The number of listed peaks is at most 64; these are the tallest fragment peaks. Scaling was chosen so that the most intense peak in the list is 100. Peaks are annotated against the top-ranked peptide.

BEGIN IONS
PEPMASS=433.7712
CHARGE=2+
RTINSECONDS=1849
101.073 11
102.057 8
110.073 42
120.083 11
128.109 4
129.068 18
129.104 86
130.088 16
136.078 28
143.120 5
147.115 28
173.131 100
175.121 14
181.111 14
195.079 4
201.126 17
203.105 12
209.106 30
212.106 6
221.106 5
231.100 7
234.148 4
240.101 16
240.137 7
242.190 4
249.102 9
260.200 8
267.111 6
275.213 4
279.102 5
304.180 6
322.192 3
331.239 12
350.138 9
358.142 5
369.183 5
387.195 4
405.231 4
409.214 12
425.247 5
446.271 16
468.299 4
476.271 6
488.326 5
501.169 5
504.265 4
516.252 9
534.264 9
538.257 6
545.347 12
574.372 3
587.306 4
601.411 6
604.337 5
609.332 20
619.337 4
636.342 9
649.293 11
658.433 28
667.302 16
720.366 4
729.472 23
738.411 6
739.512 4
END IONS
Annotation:
175.121 y1
545.347 y5
658.433 y6
729.472 y7
209.106 b2
322.192 b3
304.180 b3-H2O
181.111 a2
110.073 imm(H)
Hits:
- HAIVASIR (0.99)
Modified residues: none
Theoretical neutral mass: 865.5134 Da
Error: +16.7 ppm
Bonds covered: 4 of 7
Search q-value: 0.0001
Order not fixed by the main ion series: V4-I7

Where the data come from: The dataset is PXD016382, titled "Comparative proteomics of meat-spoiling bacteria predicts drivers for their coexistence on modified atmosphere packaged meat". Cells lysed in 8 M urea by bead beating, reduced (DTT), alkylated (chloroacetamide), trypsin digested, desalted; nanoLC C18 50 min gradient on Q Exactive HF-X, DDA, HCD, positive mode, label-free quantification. Recorded for this sample: material: bacterial cells; medium: meat simulation medium; time: exponential growth phase. Protease for the digest: trypsin. Note that the data were acquired on Q Exactive HF-X with HCD fragmentation.